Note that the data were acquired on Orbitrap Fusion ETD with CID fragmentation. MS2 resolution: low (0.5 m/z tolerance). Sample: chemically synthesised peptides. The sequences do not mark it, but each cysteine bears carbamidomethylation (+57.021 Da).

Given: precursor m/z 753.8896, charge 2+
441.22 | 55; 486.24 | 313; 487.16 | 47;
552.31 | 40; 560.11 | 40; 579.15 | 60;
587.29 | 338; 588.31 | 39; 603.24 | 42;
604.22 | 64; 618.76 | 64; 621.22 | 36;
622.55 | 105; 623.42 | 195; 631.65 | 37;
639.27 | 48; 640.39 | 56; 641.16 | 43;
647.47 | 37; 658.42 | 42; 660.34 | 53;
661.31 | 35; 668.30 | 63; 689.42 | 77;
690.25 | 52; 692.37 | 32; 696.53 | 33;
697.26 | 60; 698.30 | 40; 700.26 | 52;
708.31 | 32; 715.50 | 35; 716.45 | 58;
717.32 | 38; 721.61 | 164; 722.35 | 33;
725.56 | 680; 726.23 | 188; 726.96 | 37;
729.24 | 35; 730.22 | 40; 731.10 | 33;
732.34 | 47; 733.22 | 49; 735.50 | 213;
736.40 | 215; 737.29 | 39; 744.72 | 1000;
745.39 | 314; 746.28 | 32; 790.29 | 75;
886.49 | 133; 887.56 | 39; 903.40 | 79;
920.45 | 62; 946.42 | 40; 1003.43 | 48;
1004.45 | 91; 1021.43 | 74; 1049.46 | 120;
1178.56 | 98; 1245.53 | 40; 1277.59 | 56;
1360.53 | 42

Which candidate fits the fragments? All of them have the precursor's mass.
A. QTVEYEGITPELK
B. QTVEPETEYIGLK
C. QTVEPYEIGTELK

Answer: A
Count of matched b and y ions: 13 for A, 7 for B and 7 for C.

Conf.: 99%
Fragment matches:
b4-NH3: 441.22
y4: 486.24
y4+i: 487.16
y5: 587.29
y5+i: 588.31
b5-H2O: 603.24
b5-NH3: 604.22
b5: 621.22
y11^2: 639.27
b6-H2O: 732.34
b6-NH3: 733.22
parent-H2O^2: 744.72
b7-NH3: 790.29
y8: 886.49
y8+i: 887.56
b8-NH3: 903.40
b8: 920.45
b9-H2O: 1003.43
b9-NH3: 1004.45
b9: 1021.43
y9: 1049.46
y10: 1178.56
y11: 1277.59
b12: 1360.53